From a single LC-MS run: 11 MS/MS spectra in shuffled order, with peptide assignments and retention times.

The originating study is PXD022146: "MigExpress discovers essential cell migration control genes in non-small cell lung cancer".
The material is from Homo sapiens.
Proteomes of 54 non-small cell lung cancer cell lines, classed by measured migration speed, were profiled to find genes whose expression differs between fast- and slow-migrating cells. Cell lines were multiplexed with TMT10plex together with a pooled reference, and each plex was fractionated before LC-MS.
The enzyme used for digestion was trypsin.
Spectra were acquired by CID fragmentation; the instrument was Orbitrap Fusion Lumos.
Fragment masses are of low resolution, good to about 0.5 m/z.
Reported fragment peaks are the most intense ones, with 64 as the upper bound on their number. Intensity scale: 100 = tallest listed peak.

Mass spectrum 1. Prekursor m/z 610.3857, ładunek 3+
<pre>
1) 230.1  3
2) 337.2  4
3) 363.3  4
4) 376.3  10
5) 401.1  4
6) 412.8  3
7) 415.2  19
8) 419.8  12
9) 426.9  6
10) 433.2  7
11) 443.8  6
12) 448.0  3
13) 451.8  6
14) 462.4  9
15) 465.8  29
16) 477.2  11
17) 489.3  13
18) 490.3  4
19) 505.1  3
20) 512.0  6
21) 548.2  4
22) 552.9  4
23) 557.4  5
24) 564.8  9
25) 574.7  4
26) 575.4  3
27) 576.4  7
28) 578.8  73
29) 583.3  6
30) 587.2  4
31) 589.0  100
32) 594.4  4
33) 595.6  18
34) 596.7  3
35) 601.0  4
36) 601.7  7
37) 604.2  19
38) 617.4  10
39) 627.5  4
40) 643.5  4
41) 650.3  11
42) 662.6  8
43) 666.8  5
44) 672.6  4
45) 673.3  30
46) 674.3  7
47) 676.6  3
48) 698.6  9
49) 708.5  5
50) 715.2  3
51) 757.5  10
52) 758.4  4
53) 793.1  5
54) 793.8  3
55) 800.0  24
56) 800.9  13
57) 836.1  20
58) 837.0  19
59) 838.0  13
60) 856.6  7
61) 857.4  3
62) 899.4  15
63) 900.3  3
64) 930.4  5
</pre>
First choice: [TMT6plex]-LK[TMT6plex]ETPEPVTK[TMT6plex]
Chance of being right: 99%
Fragment assignments: 376.3 y1, 415.2 b3^2, 465.8 b4^2, 477.2 y2, 576.4 y3, 578.8 b6^2, 627.5 b7^2, 673.3 y4, 674.3 y4 M+1, 899.4 y6, 900.3 y6 M+1, 930.4 b4
Eluted at 22.6 min

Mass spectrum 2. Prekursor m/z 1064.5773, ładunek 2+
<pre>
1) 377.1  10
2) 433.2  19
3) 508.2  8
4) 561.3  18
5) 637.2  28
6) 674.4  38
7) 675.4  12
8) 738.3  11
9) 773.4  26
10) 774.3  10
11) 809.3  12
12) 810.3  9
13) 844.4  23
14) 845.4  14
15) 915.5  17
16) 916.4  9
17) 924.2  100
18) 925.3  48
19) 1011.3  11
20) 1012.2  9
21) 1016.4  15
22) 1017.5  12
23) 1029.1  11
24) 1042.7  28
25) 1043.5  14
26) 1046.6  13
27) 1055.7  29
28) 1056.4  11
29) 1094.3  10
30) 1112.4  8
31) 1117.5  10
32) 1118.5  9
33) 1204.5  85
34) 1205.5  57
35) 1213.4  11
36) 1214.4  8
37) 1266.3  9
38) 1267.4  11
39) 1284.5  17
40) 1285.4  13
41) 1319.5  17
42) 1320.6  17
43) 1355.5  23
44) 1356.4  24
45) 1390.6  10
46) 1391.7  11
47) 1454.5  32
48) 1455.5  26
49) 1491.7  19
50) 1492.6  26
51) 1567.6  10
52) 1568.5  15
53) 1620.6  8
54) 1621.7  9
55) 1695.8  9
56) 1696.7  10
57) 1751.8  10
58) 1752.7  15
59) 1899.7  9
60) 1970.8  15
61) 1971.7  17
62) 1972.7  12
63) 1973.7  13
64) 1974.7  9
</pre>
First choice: [TMT6plex]-FMETADSTTAAVLQGK[TMT6plex]
Chance of being right: 99%
Fragment assignments: 377.1 b1, 433.2 y2, 508.2 b2, 561.3 y3, 637.2 b3, 674.4 y4, 675.4 y4 M+1, 738.3 b4, 773.4 y5, 774.3 y5 M+1, 809.3 b5, 844.4 y6, 845.4 y6 M+1, 915.5 y7, 916.4 y7 M+1, 924.2 b6, 925.3 b6 M+1, 1011.3 b7, 1012.2 b7 M+1, 1016.4 y8, 1017.5 y8 M+1, 1055.7 parent-H2O^2, 1094.3 b8-H2O, 1112.4 b8, 1117.5 y9, 1118.5 y9 M+1, 1204.5 y10, 1205.5 y10 M+1, 1213.4 b9, 1214.4 b9 M+1, 1284.5 b10, 1285.4 b10 M+1, 1319.5 y11, 1320.6 y11 M+1, 1355.5 b11, 1356.4 b11 M+1, 1390.6 y12, 1454.5 b12, 1455.5 b12 M+1, 1491.7 y13, 1567.6 b13, 1620.6 y14, 1621.7 y14 M+1, 1695.8 b14, 1696.7 b14 M+1, 1751.8 y15, 1752.7 b15
Eluted at 39.6 min

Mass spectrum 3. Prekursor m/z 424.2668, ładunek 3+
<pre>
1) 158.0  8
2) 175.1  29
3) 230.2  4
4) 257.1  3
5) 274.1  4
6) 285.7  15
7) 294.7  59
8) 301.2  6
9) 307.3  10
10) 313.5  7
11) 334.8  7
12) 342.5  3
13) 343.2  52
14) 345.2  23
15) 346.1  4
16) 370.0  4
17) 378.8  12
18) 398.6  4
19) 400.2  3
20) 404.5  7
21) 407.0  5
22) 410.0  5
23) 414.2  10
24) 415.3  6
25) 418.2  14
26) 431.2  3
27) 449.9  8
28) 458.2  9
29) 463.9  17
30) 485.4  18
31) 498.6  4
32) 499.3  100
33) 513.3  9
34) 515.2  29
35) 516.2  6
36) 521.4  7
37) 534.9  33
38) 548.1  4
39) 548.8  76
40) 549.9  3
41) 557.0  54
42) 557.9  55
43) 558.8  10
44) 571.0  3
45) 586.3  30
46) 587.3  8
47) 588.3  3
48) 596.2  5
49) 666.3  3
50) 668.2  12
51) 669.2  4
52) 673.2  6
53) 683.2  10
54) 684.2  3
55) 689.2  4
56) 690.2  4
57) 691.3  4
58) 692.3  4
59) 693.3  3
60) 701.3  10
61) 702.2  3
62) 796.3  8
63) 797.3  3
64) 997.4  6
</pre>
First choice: [TMT6plex]-ALRDAGLAVR
Chance of being right: 99%
Fragment assignments: 158.0 y1-NH3, 175.1 y1, 274.1 y2, 285.7 b3^2, 301.2 b1, 343.2 b4^2, 345.2 y3, 378.8 b5^2, 414.2 b2, 418.2 parent-H2O^3, 458.2 y4, 463.9 b7^2, 499.3 b8^2, 515.2 y5, 516.2 y5 M+1, 548.8 b9^2, 586.3 y6, 587.3 y6 M+1, 668.2 b4-NH3, 669.2 b4-NH3 M+1, 701.3 y7, 702.2 y7 M+1
Eluted at 21.3 min

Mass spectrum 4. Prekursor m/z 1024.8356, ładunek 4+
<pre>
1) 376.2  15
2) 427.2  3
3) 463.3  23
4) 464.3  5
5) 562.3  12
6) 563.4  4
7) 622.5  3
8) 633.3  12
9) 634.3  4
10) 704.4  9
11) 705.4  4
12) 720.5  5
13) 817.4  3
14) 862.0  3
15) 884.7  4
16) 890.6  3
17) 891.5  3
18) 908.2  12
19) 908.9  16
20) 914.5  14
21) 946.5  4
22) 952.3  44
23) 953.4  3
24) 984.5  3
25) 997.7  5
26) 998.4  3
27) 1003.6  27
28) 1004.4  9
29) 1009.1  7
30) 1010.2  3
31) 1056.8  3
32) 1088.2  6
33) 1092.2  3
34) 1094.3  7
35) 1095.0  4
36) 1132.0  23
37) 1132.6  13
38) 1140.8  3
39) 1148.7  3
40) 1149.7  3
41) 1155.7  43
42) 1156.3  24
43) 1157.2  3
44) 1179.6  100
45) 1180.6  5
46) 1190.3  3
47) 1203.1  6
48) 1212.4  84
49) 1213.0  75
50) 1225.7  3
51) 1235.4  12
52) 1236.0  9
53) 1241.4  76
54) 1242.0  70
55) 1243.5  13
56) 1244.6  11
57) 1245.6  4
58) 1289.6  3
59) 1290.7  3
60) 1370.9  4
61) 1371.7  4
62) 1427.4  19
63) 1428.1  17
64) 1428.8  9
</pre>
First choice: [TMT6plex]-VLK[TMT6plex]EVEAVIPDHC[Carbamidomethyl]IFASNTSALPISEIAAVSK[TMT6plex]
Chance of being right: 99%
Fragment assignments: 376.2 y1, 463.3 y2, 464.3 y2 M+1, 562.3 y3, 563.4 y3 M+1, 622.5 y10^2, 633.3 y4, 634.3 y4 M+1, 704.4 y5, 705.4 y5 M+1, 720.5 b9^2, 817.4 y6, 908.9 y16^2, 914.5 b21^3, 946.5 y7, 952.3 b22^3, 1140.8 b16^2, 1155.7 b28^3, 1212.4 b30^3, 1213.0 y30-H2O^3, 1225.7 y10-H2O, 1241.4 b18^2, 1243.5 y10, 1244.6 y10 M+1, 1370.9 b21^2, 1427.4 b22^2
Eluted at 50.7 min

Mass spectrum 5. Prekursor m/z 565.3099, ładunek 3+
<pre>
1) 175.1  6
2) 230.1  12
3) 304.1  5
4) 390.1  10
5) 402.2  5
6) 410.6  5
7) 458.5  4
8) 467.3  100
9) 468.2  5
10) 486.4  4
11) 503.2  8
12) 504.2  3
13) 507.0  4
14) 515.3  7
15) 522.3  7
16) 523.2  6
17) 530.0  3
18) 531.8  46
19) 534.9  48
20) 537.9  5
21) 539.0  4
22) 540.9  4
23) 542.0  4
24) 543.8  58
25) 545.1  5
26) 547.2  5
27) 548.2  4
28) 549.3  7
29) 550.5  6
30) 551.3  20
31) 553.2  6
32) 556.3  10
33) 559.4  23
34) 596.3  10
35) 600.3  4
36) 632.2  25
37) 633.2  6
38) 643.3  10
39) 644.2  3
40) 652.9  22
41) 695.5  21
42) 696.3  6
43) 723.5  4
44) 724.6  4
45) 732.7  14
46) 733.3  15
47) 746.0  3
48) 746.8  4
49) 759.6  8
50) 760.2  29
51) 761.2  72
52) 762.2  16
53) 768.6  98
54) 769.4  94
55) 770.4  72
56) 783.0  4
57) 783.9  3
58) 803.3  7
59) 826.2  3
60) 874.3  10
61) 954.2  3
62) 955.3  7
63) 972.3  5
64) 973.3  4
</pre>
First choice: [TMT6plex]-C[Carbamidomethyl]IEELC[Carbamidomethyl]QK[TMT6plex]R
Chance of being right: 99%
Fragment assignments: 175.1 y1, 390.1 b1, 410.6 y4^2, 467.3 y5^2, 503.2 b2, 504.2 b2 M+1, 515.3 y2-NH3, 531.8 y6^2, 559.4 parent-H2O^3, 596.3 y7^2, 632.2 b3, 633.2 b3 M+1, 643.3 y3-NH3, 644.2 y3-NH3 M+1, 652.9 y8^2, 760.2 b8^2, 761.2 b4, 762.2 b4 M+1, 874.3 b5
Eluted at 22.1 min

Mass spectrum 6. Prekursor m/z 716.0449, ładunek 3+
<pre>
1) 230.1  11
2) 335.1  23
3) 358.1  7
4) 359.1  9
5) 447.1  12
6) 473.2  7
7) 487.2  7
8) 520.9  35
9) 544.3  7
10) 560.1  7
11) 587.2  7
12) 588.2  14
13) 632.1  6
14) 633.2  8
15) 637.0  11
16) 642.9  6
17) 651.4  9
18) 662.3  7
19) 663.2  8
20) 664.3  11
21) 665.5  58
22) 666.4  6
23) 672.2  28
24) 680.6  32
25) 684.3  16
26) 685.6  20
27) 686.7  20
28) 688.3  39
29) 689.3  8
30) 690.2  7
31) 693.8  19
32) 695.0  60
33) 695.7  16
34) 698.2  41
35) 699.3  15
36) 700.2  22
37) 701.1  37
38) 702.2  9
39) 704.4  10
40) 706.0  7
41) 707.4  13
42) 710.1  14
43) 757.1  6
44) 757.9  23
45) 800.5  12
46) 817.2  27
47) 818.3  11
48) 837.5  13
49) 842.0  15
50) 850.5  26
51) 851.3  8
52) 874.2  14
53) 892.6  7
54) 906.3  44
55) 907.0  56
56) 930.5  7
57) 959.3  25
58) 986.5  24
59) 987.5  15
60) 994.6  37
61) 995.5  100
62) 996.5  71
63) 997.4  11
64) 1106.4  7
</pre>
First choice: [TMT6plex]-GWSQEGPVK[TMT6plex]SPAEC[Carbamidomethyl]R
Chance of being right: 99%
Fragment assignments: 335.1 y2, 447.1 y3-NH3, 473.2 b2, 487.2 y11^3, 560.1 b3, 588.2 y8^2, 632.1 y5, 637.0 y9^2, 665.5 y10^2, 688.3 b4, 689.3 b4 M+1, 710.1 parent-H2O^3, 757.9 b10^2, 817.2 b5, 818.3 b5 M+1, 837.5 y13^2, 842.0 b12^2, 874.2 b6, 907.0 b13^2, 930.5 y14^2, 986.5 b14^2
Eluted at 21.0 min

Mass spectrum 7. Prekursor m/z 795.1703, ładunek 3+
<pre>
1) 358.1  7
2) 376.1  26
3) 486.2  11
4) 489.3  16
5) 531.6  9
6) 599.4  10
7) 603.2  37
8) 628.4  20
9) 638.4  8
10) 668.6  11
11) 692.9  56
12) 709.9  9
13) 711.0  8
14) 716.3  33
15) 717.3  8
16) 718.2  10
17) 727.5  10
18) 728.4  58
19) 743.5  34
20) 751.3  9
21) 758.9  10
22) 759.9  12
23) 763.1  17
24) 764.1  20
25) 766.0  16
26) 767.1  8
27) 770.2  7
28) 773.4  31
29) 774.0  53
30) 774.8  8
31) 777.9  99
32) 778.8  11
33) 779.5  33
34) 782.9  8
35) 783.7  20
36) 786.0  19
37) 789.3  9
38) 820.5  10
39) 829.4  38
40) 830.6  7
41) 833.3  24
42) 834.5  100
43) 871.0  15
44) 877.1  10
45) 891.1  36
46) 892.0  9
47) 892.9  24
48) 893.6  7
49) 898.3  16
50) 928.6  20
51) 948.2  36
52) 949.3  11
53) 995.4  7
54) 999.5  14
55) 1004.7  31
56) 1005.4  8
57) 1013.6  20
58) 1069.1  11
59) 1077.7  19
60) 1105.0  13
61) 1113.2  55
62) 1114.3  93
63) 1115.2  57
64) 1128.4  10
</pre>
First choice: [TMT6plex]-QQLGIEK[TMT6plex]EAVLLNLK[TMT6plex]
Chance of being right: 99%
Fragment assignments: 376.1 y1, 486.2 b2, 489.3 y2, 599.4 b3, 603.2 y3, 628.4 b7^2, 692.9 b8^2, 716.3 y4, 717.3 y4 M+1, 728.4 b9^2, 743.5 y9^2, 751.3 b5-H2O, 777.9 b10^2, 789.3 parent-H2O^3, 829.4 y5, 830.6 y5 M+1, 834.5 b11^2, 891.1 b12^2, 892.9 y12^2, 898.3 b6, 928.6 y6, 948.2 b13^2, 995.4 b14-H2O^2, 999.5 y7, 1004.7 b14^2, 1013.6 y14^2
Eluted at 41.0 min

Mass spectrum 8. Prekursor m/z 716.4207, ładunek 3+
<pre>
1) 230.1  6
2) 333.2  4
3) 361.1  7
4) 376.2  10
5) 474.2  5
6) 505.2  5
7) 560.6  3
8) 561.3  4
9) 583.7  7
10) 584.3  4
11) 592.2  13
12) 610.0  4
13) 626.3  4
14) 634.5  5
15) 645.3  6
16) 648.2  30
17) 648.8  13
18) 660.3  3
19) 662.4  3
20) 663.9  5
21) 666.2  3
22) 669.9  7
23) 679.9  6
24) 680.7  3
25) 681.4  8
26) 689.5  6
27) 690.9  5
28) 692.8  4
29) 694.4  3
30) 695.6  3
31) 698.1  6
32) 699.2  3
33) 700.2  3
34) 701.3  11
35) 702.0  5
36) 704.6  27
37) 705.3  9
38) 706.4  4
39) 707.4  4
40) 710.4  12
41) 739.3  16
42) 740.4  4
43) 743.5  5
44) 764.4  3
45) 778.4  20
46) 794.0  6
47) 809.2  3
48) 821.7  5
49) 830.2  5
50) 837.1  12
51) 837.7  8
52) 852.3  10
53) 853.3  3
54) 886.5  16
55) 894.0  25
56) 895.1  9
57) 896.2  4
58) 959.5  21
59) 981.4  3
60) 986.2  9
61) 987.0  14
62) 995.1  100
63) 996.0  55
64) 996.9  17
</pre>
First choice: [TMT6plex]-MLSTFK[TMT6plex]ELFSEK[TMT6plex]
Chance of being right: 99%
Fragment assignments: 333.2 a1, 361.1 b1, 376.2 y1, 474.2 b2, 505.2 y2, 561.3 b3, 592.2 y3, 648.2 b7^2, 662.4 b4, 669.9 y7^2, 704.6 b8^2, 710.4 parent-H2O^3, 739.3 y4, 740.4 y4 M+1, 743.5 y8^2, 778.4 b9^2, 794.0 y9^2, 837.7 y10^2, 852.3 y5, 853.3 y5 M+1, 886.5 b11^2, 894.0 y11^2, 981.4 y6
Eluted at 50.2 min

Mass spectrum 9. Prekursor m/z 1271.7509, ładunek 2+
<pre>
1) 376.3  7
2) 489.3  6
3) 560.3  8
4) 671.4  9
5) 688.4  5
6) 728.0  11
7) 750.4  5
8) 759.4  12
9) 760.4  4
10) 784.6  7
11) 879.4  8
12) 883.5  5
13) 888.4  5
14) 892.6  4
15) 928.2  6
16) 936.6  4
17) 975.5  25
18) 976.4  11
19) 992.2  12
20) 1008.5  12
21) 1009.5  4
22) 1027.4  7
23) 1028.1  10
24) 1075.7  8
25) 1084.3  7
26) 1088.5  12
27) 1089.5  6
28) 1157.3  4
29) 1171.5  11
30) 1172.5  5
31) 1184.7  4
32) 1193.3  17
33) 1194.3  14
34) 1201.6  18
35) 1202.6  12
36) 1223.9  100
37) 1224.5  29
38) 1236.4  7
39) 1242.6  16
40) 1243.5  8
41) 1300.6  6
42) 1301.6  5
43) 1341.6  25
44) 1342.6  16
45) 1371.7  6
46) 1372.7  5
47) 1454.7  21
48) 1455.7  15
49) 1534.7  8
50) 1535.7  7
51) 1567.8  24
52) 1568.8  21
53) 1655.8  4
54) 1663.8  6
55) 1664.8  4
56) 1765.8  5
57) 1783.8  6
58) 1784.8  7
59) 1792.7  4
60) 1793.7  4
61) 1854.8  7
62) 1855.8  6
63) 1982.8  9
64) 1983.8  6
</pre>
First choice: [TMT6plex]-YK[TMT6plex]EEYAVLISEAQAIK[TMT6plex]
Chance of being right: 99%
Fragment assignments: 376.3 y1, 489.3 y2, 560.3 y3, 688.4 y4, 728.0 b8^2, 750.4 b2, 759.4 y5, 760.4 y5 M+1, 879.4 b3, 888.4 y6, 975.5 y7, 976.4 y7 M+1, 992.2 b13^2, 1008.5 b4, 1009.5 b4 M+1, 1075.7 y15^2, 1088.5 y8, 1089.5 y8 M+1, 1171.5 b5, 1172.5 b5 M+1, 1184.7 y9-NH3, 1201.6 y9, 1202.6 y9 M+1, 1224.5 b6-H2O, 1242.6 b6, 1243.5 b6 M+1, 1300.6 y10, 1301.6 y10 M+1, 1341.6 b7, 1342.6 b7 M+1, 1371.7 y11, 1372.7 y11 M+1, 1454.7 b8, 1455.7 b8 M+1, 1534.7 y12, 1535.7 y12 M+1, 1567.8 b9, 1568.8 b9 M+1, 1663.8 y13, 1664.8 y13 M+1, 1765.8 b11-H2O, 1783.8 b11, 1784.8 b11 M+1, 1854.8 b12, 1855.8 b12 M+1, 1982.8 b13, 1983.8 b13 M+1
Eluted at 42.4 min

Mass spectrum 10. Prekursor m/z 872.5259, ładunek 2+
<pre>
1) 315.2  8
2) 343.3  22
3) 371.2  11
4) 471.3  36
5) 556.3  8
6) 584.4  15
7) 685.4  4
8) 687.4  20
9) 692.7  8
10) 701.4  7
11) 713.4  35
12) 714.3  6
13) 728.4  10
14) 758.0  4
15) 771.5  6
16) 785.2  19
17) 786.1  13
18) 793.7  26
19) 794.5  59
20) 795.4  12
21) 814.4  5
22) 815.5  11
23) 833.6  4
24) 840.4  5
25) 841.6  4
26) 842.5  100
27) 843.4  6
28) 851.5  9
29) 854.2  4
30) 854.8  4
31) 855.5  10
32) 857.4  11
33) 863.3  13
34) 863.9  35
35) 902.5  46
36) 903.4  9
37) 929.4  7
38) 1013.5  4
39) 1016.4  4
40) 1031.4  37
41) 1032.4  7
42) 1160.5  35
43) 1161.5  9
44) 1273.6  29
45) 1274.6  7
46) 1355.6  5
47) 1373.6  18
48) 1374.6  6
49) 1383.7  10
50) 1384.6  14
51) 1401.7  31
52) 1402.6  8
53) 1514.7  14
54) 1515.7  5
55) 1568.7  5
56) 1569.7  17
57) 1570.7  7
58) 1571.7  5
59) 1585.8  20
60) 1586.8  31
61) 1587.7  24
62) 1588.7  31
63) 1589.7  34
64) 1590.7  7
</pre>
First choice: [TMT6plex]-LQIEESSK[TMT6plex]PVR
Chance of being right: 99%
Fragment assignments: 315.2 a1, 343.3 b1, 371.2 y3, 471.3 b2, 556.3 a3, 584.4 b3, 685.4 a4, 687.4 b8^2, 701.4 y10^2, 713.4 b4, 714.3 b4 M+1, 728.4 y4, 814.4 a5, 815.5 y5, 842.5 b5, 843.4 b5 M+1, 863.3 parent-H2O^2, 902.5 y6, 903.4 y6 M+1, 929.4 b6, 1013.5 y7-H2O, 1016.4 b7, 1031.4 y7, 1032.4 y7 M+1, 1160.5 y8, 1161.5 y8 M+1, 1273.6 y9, 1274.6 y9 M+1, 1355.6 b8-H2O, 1373.6 b8, 1374.6 b8 M+1, 1383.7 y10-H2O, 1384.6 y10-NH3, 1401.7 y10, 1402.6 y10 M+1, 1569.7 b10, 1570.7 b10 M+1
Eluted at 23.0 min

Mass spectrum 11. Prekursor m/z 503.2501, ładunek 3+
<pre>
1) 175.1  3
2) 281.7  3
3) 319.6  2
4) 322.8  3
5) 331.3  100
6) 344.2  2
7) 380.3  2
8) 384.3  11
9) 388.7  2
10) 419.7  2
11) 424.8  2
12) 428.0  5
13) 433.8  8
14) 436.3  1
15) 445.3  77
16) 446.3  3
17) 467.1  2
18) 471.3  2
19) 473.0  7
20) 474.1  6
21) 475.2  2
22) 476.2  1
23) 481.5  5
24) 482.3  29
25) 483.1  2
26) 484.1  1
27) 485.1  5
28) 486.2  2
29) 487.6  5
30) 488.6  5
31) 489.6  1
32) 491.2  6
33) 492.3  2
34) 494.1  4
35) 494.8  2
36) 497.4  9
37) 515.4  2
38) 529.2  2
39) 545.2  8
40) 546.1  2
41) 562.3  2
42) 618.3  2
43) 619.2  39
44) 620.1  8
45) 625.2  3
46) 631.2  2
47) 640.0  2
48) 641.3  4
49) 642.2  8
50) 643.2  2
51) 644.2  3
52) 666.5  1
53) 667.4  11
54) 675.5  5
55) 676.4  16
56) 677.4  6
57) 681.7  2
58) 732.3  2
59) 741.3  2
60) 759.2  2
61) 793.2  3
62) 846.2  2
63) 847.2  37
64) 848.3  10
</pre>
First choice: [TMT6plex]-NC[Carbamidomethyl]DLDVAC[Carbamidomethyl]RR
Chance of being right: 99%
Fragment assignments: 175.1 y1, 281.7 y4^2, 331.3 y2 or y5^2, 445.3 y7^2, 491.2 y3, 492.3 y3 M+1, 497.4 parent-H2O^3, 545.2 y4-NH3, 546.1 y4-NH3 M+1, 619.2 b3, 620.1 b3 M+1, 667.4 b9^2, 847.2 b5, 848.3 b5 M+1
Eluted at 15.2 min